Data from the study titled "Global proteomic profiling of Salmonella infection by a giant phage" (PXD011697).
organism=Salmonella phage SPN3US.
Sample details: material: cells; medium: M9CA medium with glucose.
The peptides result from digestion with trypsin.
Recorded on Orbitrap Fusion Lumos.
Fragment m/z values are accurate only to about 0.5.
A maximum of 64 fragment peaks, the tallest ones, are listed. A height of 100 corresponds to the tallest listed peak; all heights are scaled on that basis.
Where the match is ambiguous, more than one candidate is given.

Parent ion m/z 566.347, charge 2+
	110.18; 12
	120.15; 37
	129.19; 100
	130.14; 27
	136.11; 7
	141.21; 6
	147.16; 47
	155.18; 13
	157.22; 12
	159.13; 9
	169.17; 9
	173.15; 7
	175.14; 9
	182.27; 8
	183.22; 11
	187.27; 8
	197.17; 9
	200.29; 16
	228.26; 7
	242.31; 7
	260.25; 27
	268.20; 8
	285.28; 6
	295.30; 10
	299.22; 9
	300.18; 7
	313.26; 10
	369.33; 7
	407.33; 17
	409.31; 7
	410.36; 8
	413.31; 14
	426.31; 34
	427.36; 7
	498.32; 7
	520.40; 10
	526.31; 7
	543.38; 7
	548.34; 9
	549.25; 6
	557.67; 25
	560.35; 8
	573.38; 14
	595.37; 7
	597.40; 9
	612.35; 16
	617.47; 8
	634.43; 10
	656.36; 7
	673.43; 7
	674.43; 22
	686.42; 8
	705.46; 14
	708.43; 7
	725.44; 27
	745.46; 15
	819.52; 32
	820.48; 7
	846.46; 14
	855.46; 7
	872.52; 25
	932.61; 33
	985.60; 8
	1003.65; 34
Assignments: 120.15 (immonium F), 129.19 (y1-H2O), 147.16 (y1), 182.27 (b2-H2O), 183.22 (b2-NH3), 200.29 (b2), 242.31 (y2-H2O), 260.25 (y2), 285.28 (a3), 295.30 (b3-H2O), 313.26 (b3), 407.33 (y3), 409.31 (b4-H2O), 498.32 (b5), 520.40 (y4), 557.67 (precursor-H2O^2), 595.37 (b6-NH3), 612.35 (b6), 617.47 (y5-NH3), 634.43 (y5), 705.46 (y6), 708.43 (b7-NH3), 725.44 (b7), 819.52 (y7), 820.48 (y7 iso1), 855.46 (b8-NH3), 872.52 (b8), 932.61 (y8), 985.60 (b9), 1003.65 (y9)
Putative IDs:
1) KAINANLFLK (confident)
Molecular formula: C53H90N14O13 | Calculated mass: 1130.6812 Da | Intensity explained: 62% | From protein: Uncharacterized protein (SPN3US_0032, G5DEC5) | Residues: 85-94 | Species: Salmonella phage | Residues whose order the peaks leave open: none